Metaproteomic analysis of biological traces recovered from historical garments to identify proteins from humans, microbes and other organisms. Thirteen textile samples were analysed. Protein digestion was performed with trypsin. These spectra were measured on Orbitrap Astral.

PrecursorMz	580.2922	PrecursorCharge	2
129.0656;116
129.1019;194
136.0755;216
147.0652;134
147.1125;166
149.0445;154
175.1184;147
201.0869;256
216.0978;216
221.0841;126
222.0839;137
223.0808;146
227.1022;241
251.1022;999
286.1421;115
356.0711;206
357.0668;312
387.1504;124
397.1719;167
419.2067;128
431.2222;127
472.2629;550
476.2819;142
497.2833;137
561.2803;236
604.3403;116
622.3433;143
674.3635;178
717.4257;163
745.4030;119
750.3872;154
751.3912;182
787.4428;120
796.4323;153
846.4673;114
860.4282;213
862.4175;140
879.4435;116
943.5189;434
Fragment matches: 201.0869 [b2], 561.2803 [y5], 860.4282 [y8], 674.3635 [y6], 397.1719 [b4-H2O], 796.4323 [y8-CH4SO], 175.1184 [y1], 497.2833 [y5-CH4SO], 419.2067 [y3], 745.4030 [y7]
Peptide candidates:
- EAVDAIAAM(ox)PR [0.99]
PTMs: oxidation on M9
Molecular formula: C48H82N14O17S
Calculated monoisotopic mass: 1158.5703 Da
Mass error: -0.4 ppm
Bond coverage: 7 of 10
Measured neutral mass: 1158.570 Da
Order not shown by the fragments: E1-A2, M9-P10